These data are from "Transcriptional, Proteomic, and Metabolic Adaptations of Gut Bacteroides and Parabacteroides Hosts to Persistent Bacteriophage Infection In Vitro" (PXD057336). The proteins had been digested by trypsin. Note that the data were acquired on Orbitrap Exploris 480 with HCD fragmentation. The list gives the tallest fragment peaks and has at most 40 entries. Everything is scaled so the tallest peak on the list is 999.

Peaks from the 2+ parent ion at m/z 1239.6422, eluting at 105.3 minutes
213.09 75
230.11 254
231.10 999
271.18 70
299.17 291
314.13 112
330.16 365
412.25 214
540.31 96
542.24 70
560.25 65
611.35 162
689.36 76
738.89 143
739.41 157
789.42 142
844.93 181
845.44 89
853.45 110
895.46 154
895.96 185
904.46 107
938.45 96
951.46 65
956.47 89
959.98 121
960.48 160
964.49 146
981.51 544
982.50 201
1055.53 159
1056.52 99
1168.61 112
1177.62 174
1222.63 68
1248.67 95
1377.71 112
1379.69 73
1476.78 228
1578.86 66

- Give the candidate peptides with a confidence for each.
  NALIQAQNQPVAEVTETEVIVPD - secure

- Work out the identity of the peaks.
  231.10 y2, 330.16 y3, 299.17 b3, 412.25 b4, 540.31 b5, 611.35 b6, 739.41 b7, 853.45 b8, 981.51 b9, 1177.62 b11, 1248.67 b12, 1377.71 b13, 1476.78 b14, 213.09 y2-H2O, 964.49 b9-NH3, 271.18 a3